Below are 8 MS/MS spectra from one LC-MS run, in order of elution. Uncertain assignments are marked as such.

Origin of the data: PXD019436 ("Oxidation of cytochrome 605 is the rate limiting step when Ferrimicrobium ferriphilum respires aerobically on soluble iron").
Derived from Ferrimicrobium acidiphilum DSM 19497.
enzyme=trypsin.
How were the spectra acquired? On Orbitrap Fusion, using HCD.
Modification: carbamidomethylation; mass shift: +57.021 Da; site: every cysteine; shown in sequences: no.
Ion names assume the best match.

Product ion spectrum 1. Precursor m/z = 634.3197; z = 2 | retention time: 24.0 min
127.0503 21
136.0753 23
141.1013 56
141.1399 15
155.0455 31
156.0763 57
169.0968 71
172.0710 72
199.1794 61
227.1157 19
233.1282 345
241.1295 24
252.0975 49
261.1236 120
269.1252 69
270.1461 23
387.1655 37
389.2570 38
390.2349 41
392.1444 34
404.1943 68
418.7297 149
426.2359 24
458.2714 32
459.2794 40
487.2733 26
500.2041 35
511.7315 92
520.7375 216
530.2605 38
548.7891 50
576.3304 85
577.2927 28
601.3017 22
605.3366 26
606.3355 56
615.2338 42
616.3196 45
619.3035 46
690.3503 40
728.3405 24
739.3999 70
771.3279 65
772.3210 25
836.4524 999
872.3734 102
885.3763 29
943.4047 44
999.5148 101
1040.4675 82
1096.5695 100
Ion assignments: 156.0763 -> y1; 199.1794 -> a2; 227.1157 -> y2; 270.1461 -> int PAT; 426.2359 -> int PATGV; 500.2041 -> y5; 511.7315 -> y11-H2O^2; 520.7375 -> y11^2; 615.2338 -> y6; 771.3279 -> y8; 872.3734 -> y9; 943.4047 -> y10; 1040.4675 -> y11
Hits:
#1 LLPATGVDGSEAH with an M+1 precursor (0.99)
Calculated mass: 1265.6252 Da
Backbone bonds with an ion: 8 of 12
Measured neutral mass: 1266.625 Da (M+1 peak)

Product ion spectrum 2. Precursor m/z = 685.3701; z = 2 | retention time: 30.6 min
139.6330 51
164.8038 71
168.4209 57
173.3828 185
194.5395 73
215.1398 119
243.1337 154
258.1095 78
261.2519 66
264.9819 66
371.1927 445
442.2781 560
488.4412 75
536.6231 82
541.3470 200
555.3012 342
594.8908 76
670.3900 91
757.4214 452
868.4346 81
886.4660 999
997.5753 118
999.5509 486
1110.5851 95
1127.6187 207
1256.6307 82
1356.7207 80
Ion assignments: 215.1398 -> a2; 243.1337 -> b2; 258.1095 -> int EQ; 371.1927 -> b3; 442.2781 -> y4; 541.3470 -> y5; 555.3012 -> y10-H2O^2; 670.3900 -> y6; 757.4214 -> y7; 886.4660 -> y8; 999.5509 -> y9; 1110.5851 -> y10-NH3; 1127.6187 -> y10
Hits:
#1 LEQIESQ[Deamidated]VPLGR (0.99)
Calculated mass: 1368.7249 Da
Backbone bonds with an ion: 7 of 11
Measured neutral mass: 1368.726 Da

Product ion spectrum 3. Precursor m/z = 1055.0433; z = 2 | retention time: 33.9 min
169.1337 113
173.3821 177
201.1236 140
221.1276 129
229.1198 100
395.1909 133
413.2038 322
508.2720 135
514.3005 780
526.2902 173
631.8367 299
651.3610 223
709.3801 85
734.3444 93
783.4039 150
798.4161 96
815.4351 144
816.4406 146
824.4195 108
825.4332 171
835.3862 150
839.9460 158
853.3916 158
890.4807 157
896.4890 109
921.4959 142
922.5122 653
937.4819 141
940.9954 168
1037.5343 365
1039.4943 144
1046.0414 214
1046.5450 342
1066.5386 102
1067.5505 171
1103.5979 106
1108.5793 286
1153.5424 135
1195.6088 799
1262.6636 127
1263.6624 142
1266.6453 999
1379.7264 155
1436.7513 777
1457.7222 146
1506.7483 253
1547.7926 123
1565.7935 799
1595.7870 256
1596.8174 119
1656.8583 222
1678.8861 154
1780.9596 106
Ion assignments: 201.1236 -> a2; 229.1198 -> b2; 413.2038 -> b4-H2O; 514.3005 -> y4; 526.2902 -> b5-H2O; 651.3610 -> y5; 783.4039 -> y15^2; 825.4332 -> b8-H2O; 839.9460 -> y16^2; 890.4807 -> y17^2; 896.4890 -> b9-H2O; 922.5122 -> y8; 940.9954 -> y18^2; 1037.5343 -> y9; 1046.0414 -> prec-H2O^2; 1046.5450 -> prec-NH3^2; 1108.5793 -> y10; 1195.6088 -> y11; 1266.6453 -> y12; 1379.7264 -> y13; 1436.7513 -> y14; 1547.7926 -> y15-H2O; 1565.7935 -> y15; 1595.7870 -> b16; 1678.8861 -> y16
Hits:
#1 EVTTIEGLASADGTLHPLQ[Deamidated]R (0.95)
Calculated mass: 2108.0750 Da
Backbone bonds with an ion: 13 of 19
Measured neutral mass: 2108.072 Da

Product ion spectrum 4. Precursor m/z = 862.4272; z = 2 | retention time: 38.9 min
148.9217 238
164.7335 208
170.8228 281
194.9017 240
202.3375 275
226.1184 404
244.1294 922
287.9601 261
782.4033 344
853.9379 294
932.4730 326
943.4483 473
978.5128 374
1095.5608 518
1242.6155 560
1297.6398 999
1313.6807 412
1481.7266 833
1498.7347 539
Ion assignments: 226.1184 -> b2; 932.4730 -> y8; 1095.5608 -> y9; 1242.6155 -> y10; 1313.6807 -> y11; 1481.7266 -> y13-NH3; 1498.7347 -> y13
Hits:
#1 PQGQAFYEMVELGVR (0.90)
Calculated mass: 1722.8399 Da
Backbone bonds with an ion: 5 of 14
Measured neutral mass: 1722.840 Da

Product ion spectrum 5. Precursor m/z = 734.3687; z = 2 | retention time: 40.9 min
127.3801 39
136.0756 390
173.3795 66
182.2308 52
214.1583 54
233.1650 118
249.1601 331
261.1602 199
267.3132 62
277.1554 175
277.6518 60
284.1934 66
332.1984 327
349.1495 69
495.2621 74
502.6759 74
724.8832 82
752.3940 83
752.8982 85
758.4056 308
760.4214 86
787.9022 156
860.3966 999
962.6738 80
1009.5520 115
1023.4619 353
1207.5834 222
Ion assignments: 136.0756 -> immonium Y; 233.1650 -> a2; 249.1601 -> int LY-CO; 261.1602 -> b2; 277.1554 -> int LY; 332.1984 -> b3; 495.2621 -> int FALY; 860.3966 -> y8; 1023.4619 -> y9; 1207.5834 -> y11
Hits:
#1 IFALYPGAEAMER (0.90)
Calculated mass: 1466.7228 Da
Backbone bonds with an ion: 4 of 12
Measured neutral mass: 1466.723 Da

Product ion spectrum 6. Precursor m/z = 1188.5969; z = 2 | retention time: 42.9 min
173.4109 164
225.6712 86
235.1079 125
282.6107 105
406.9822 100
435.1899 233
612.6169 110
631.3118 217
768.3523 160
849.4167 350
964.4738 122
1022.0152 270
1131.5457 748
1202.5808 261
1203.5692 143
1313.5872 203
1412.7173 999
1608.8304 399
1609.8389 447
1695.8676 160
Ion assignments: 235.1079 -> b2; 435.1899 -> int PSYS; 631.3118 -> int PSYSPV; 768.3523 -> b7; 849.4167 -> y8; 964.4738 -> b9; 1022.0152 -> y20^2; 1131.5457 -> y11; 1202.5808 -> y12; 1412.7173 -> y14; 1608.8304 -> y16; 1609.8389 -> y16+i; 1695.8676 -> y17
Hits:
#1 YAVPSYSPVPLAPANPFADANSK (0.90)
Calculated mass: 2375.1798 Da
Backbone bonds with an ion: 8 of 22
Measured neutral mass: 2375.179 Da

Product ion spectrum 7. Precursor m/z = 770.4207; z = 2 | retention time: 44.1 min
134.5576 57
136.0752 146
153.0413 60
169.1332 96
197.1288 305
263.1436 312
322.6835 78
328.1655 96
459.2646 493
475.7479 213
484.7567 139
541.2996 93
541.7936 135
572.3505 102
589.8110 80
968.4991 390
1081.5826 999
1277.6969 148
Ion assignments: 169.1332 -> int PV-CO; 197.1288 -> int PV; 263.1436 -> y2; 459.2646 -> y4; 475.7479 -> b10-H2O^2; 484.7567 -> b10^2; 541.2996 -> b11^2; 572.3505 -> y5; 968.4991 -> b10; 1081.5826 -> b11; 1277.6969 -> b13
Hits:
#1 HFGAIAQATALPVML (0.90)
Calculated mass: 1538.8279 Da
Backbone bonds with an ion: 3 of 14
Measured neutral mass: 1538.827 Da

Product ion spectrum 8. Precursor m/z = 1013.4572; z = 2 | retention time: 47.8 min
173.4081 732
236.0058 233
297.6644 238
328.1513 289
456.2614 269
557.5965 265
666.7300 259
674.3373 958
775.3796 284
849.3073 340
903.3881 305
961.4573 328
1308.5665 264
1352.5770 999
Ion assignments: 328.1513 -> int PET; 674.3373 -> y7; 775.3796 -> b7; 961.4573 -> b9; 1352.5770 -> b12
Hits:
#1 IWGFVGDGEFDEPETSGAL (0.60)
Measured neutral mass: 2024.900 Da